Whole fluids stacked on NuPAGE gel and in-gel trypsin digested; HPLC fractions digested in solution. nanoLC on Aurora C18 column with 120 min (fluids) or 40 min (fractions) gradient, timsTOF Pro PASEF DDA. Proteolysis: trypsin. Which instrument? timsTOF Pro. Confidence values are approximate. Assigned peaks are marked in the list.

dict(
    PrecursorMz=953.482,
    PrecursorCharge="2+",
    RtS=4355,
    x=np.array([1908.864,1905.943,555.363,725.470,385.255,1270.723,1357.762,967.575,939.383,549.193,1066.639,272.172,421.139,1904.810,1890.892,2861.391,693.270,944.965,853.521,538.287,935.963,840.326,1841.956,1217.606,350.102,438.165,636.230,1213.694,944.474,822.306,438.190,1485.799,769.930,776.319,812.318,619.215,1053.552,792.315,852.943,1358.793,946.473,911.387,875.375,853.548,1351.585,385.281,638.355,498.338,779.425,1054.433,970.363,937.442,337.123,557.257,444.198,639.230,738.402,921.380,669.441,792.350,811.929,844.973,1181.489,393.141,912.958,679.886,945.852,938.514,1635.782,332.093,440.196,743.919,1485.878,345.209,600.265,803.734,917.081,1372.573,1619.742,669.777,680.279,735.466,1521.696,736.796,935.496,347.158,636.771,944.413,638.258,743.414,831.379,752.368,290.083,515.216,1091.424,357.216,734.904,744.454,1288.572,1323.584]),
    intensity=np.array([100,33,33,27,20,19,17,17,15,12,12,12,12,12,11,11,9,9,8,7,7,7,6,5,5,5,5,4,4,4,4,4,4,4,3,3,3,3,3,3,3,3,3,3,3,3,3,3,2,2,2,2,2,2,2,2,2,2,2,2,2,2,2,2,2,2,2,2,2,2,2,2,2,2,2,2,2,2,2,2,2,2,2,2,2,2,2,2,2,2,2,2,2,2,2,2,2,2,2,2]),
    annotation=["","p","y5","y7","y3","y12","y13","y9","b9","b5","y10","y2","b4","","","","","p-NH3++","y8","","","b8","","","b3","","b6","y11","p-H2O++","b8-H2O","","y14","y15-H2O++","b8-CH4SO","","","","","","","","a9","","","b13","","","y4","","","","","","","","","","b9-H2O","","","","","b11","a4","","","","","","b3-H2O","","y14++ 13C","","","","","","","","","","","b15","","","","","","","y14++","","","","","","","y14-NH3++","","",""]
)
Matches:
1. DSM[Oxidation]AQSGFVNQGIGILPR (99%)
Mods: oxidation on M3 | Matched intensity: 51% | Cleavages seen: 13 of 17 | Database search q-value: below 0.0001 | Neutral mass: 1904.949 Da | Residues whose order the peaks leave open: D1-M3, G12-I13, P17-R18